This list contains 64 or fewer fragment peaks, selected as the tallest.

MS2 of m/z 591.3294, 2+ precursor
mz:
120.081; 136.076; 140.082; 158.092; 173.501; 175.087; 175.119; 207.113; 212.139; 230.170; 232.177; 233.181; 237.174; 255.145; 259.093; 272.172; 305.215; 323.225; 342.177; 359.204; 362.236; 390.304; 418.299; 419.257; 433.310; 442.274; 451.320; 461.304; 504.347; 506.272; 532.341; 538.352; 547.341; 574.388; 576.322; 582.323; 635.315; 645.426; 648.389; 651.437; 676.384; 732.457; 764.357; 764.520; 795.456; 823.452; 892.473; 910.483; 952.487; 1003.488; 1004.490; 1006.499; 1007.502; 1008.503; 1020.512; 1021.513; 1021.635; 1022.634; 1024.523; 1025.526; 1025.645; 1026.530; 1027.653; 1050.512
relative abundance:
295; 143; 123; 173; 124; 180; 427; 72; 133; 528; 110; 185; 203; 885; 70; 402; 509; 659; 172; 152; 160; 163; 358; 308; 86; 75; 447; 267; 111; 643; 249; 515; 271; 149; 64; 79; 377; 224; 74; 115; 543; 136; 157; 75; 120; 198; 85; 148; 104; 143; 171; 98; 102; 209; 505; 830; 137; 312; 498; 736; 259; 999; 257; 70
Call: [TMTpro]-IEEFSPR [uncertain, 50%] or [TMTpro]-LEEFSPR [uncertain, 50%]
Observed mass: 1180.644 Da
Peak labels (first sequence):
120.081,Imm-F
158.092,y1-17
175.119,y1
255.145,y2-17
272.172,y2
305.215,whole tag
342.177,y3-17
359.204,y3
390.304,a1
418.299,b1
506.272,y4
547.341,b2
582.323,p-18^2
635.315,y5
648.389,a3
676.384,b3
764.357,y6
795.456,a4
823.452,b4
892.473,b5-18
910.483,b5

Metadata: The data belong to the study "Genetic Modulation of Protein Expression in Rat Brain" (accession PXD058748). Sample source (organism): Rattus norvegicus. Sample conditions: material: whole brain. Protease for the digest: trypsin. Fragmentation was carried out by HCD, with Orbitrap Fusion as the instrument.